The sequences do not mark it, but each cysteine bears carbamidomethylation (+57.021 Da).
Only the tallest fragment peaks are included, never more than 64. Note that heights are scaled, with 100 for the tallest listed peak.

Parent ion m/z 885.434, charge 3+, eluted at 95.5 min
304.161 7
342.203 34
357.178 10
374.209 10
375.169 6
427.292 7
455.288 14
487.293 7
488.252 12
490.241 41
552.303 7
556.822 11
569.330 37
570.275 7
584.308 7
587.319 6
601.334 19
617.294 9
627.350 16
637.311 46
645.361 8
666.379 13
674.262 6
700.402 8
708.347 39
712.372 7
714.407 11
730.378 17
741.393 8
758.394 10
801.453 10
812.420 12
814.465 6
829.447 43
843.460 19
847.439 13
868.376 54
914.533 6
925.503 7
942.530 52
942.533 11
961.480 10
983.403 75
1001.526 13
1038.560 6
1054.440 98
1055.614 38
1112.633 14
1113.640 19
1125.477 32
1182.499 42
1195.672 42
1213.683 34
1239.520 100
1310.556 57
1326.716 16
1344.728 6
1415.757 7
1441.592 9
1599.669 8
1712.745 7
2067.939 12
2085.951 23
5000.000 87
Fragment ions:
| m/z | ion |
|---|---|
| 304.161 | y2 +ER |
| 490.241 | y3 +W |
| 637.311 | y4 +F |
| 708.347 | y5 +A |
| 868.376 | y6 +C |
| 983.403 | y7 +D |
| 1054.440 | y8 +A |
| 1125.477 | y9 +A |
| 1182.499 | y10 +G |
| 1239.520 | y11 +G |
| 1310.556 | y12 +A |
| 1441.592 | y13 +M |
| 1599.669 | y15 +GT |
| 1712.745 | y16 +L |
| 2085.951 | y19 +PYL |
| 342.203 | b3 +VIE |
| 455.288 | b4 +I |
| 569.330 | b5 +N |
| 666.379 | b6 +P |
| 829.447 | b7 +Y |
| 942.530 | b8 +L |
| 1055.614 | b9 +L |
| 1112.633 | b10 +G |
| 1213.683 | b11 +T |
| 1344.728 | b12 +M |
| 1415.757 | b13 +A |
| 2067.939 | y19-H2O |
| 552.303 | b5-NH3 |
| 812.420 | b7-NH3 |
| 925.503 | b8-NH3 |
| 1195.672 | b11-H2O |
| 1326.716 | b12-H2O |
| 427.292 | a4 |
| 801.453 | a7 |
| 914.533 | a8 |
| 357.178 | int(EIN) |
| 374.209 | int(PYL) |
| 375.169 | int(NPY) |
| 487.293 | int(PYLL) |
| 488.252 | int(INPY) |
| 645.361 | int(PYLLGT) |
| 1113.640 | b10 isotope |
Peptide call: VIEINPYLLGTMAGGAADCAFWER
P(correct): 99%
Modified residues: only the fixed ones | Formula: C119H180N30O35S2 | Matched intensity: 79% | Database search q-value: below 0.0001 | Order not shown by the fragments: V1-E3, E23-R24

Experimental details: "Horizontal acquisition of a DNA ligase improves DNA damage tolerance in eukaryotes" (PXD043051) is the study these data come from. The sample comes from Adineta vaga. Sample details: material: whole animal soluble protein extract. The digesting enzyme was trypsin. MS used: timsTOF Pro.